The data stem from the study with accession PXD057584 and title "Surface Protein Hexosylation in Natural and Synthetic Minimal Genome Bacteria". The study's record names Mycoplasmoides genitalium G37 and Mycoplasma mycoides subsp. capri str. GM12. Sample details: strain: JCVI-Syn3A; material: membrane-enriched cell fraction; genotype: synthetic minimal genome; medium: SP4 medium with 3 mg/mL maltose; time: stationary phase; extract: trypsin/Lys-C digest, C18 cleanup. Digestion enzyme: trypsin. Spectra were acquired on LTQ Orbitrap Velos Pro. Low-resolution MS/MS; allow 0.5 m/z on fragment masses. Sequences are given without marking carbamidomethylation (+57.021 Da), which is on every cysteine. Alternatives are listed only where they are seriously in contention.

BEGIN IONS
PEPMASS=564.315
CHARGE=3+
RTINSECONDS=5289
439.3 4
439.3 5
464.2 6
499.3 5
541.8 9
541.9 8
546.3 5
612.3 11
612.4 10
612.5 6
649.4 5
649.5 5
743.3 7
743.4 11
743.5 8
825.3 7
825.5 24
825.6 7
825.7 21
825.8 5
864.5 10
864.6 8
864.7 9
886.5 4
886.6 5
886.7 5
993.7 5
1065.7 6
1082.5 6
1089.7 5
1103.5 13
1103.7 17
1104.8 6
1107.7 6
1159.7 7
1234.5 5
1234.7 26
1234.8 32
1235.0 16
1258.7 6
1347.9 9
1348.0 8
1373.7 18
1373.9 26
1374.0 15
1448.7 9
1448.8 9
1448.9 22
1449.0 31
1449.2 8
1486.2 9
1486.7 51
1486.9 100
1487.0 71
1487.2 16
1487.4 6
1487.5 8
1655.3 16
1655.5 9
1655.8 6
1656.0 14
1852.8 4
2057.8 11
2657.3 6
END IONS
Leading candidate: EITLLQHMILASHGK
Probability correct: 0.90
Molecular formula: C75H127N21O21S
Calculated mass: 1689.9236 Da
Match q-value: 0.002
Precursor neutral mass: 1689.923 Da
Order taken from the database: E1-I2, L5-Q6, H7-I9, A11-K15
Fragment assignments: 439.3: b4-H2O, 499.3: y5, 612.3: y6, 993.7: y9, 1103.7: y10-H2O, 1104.8: y10-H2O M+1, 1234.8: y11, 1347.9: y12, 1449.0: y13